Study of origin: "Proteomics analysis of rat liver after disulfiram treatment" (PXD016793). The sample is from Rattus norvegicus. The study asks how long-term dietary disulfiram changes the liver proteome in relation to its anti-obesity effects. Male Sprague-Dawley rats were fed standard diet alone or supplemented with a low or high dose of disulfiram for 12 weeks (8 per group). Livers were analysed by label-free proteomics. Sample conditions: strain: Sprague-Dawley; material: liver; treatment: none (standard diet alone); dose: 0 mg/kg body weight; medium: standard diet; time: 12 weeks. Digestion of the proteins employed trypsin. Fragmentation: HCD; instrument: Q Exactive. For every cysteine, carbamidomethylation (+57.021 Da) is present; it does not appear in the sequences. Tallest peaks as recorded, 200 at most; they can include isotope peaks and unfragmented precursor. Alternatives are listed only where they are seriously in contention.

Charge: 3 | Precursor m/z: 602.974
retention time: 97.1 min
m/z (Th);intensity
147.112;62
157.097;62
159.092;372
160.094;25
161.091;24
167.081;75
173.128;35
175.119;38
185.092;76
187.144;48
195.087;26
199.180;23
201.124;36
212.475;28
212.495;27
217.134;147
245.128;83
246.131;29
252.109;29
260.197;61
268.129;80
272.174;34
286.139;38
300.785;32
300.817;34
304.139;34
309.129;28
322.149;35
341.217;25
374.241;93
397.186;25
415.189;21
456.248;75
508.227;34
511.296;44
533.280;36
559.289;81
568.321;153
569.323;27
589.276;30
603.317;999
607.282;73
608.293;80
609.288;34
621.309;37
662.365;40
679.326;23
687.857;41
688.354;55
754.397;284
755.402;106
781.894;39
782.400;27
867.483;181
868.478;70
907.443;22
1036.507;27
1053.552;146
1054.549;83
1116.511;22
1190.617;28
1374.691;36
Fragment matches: y1 (147.11), y2 (260.20), y3 (374.24), y4 (511.30), y5 (568.32), y6 (754.40), y7 (867.48), y8 (1053.55), y9 (1190.62), y11 (1374.69), y11++ (687.86), y13++ (781.89), b2 (245.13), b4-H2O (415.19), a2 (217.13), internal PS-CO (157.10), internal PS-H2O (167.08), internal PS (185.09), internal GH (195.09), internal HN (252.11), internal PST-H2O (268.13), internal PST (286.14), internal PSH-H2O (304.14), internal GHN (309.13), internal PSH (322.15), internal PSHW (508.23), internal PSTPSH (607.28), internal PSHWL (621.31), imm. W (159.09), imm. W 13C (160.09), b2 13C (246.13), y5 13C (569.32), y11++ 13C (688.35), y6 13C (755.40), y13++ 13C (782.40), y8 13C (1054.55)
Possible identities:
1. FPSTPSHWLWGHNLK, probability 99%
Molecular formula: C87H119N23O20 | Theoretical neutral mass: 1805.9002 Da | Bond coverage: 11 of 14 | Measured neutral mass: 1805.900 Da